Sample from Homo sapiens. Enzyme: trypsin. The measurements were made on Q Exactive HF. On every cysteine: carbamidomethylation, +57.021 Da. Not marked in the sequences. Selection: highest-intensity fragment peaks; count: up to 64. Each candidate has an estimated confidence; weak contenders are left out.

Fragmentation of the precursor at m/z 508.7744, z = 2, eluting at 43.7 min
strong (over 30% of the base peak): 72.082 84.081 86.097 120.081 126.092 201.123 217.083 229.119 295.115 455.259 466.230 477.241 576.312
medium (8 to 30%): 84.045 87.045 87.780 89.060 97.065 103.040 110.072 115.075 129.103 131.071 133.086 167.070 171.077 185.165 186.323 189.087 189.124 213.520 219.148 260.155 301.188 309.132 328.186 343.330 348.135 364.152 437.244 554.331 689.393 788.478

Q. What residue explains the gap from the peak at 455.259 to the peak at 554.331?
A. The distance between the peaks is 99.072, which fits the residue mass of valine (V), 99.068.

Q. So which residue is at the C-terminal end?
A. Lysine (K).

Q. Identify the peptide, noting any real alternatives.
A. TDFVVPGPGK (prob. 0.99)

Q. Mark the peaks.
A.
301.188: y3
455.259: y5
554.331: y6
217.083: b2
364.152: b3
129.103: y1-H2O
189.087: a2
72.082: imm. V
84.081: imm. K-NH3
120.081: imm. F

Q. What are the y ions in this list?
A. y3, y5 and y6.

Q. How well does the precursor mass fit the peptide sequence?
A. Theoretical m/z = 508.7742, thus error = +0.4 ppm.

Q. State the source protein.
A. Isocitrate dehydrogenase [NADP] cytoplasmic (IDH1, O75874), residues 142 to 151.